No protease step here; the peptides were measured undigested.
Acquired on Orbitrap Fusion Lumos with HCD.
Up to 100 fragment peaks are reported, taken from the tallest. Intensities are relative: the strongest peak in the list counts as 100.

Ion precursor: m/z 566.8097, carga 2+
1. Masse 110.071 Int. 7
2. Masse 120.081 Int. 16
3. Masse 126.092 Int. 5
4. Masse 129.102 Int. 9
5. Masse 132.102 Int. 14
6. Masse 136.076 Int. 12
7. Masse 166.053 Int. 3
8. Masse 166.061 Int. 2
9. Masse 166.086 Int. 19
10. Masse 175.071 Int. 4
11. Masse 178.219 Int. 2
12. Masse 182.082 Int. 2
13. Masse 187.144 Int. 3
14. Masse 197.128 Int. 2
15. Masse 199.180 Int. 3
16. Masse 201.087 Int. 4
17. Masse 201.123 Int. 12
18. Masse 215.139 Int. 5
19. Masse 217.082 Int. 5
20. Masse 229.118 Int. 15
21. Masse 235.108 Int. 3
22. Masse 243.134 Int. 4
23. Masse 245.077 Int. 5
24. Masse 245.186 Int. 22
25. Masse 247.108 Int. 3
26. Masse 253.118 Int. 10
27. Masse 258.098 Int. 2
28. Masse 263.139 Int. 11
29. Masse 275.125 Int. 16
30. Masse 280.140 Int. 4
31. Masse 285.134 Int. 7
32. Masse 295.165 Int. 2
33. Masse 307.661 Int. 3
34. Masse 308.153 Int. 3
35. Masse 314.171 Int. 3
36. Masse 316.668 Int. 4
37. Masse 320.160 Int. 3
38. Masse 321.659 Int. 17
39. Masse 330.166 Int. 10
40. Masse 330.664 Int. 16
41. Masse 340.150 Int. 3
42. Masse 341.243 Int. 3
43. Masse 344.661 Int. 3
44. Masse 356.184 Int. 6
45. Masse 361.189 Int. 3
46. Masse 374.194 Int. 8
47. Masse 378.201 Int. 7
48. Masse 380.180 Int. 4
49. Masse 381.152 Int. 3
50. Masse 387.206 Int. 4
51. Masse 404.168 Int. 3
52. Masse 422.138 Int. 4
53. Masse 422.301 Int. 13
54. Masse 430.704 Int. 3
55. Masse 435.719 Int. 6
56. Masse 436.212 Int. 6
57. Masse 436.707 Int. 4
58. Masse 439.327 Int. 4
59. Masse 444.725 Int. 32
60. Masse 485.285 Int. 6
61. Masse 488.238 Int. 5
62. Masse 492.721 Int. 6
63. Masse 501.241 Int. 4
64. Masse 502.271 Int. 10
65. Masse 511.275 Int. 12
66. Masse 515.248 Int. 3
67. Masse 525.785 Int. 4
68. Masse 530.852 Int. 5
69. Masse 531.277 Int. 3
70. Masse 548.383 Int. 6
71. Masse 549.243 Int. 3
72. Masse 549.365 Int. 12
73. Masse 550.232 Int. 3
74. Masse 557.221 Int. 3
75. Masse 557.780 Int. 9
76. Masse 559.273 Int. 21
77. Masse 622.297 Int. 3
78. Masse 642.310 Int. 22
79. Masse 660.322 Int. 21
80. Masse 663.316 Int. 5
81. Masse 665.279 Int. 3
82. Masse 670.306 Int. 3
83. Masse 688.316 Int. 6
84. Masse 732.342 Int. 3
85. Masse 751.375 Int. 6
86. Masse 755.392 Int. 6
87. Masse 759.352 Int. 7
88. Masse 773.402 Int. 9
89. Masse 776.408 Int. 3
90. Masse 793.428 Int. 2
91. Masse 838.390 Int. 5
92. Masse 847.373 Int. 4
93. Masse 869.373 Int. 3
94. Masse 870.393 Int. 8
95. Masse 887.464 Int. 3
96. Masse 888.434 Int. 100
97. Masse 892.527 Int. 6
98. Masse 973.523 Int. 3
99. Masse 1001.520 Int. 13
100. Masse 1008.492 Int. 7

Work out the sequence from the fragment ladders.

Precursor (2+) at m/z 566.8097: neutral mass 1131.605 Da.

From the N-terminus, the b series, with one proton (1.007) as its origin:
b2 275.125: +274.118 = perhaps H + H
b3 374.194: +99.069 = V
b4 488.238: +114.044 = N
b5 559.273: +71.035 = A
b6 660.322: +101.049 = T
b7 773.402: +113.080 = L/I
b8 888.434: +115.032 = D
b9 1001.520: +113.086 = L/I
From the end of the b ladder to the whole peptide (MH+, less water): 113.08 = L/I

From these steps alone: <274.118>VNATLDLL. Mass does not tell L from I, so L stands for either.

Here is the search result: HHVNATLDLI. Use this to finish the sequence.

Gap 274.118 -> HH (274.118)
The peptide's calculated mass is 1131.604 Da.

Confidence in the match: high
Marked peaks: b8 (888.434) | b8 2+ (444.725) | b6-H2O (642.310) | y2 (245.186) | b5 (559.273) | b6 (660.322) | b6-H2O 2+ (321.659) | b2 (275.125) | b6 2+ (330.664) | internal LD (229.118) | y1 (132.102) | b9 (1001.520) | internal LD-CO (201.123) | internal TLD (330.166) | b7 (773.402) | b3 (374.194) | b7-H2O 2+ (378.201) | imm(H) (110.071) | b8-H2O 2+ (435.719) | b3-H2O (356.184) | b7-H2O (755.392) | internal TL (215.139) | b4 (488.238) | b7 2+ (387.206) | b5 2+ (280.140) | a9 (973.523) | a5 (531.277) | internal TL-CO (187.144) | internal TL-H2O (197.128)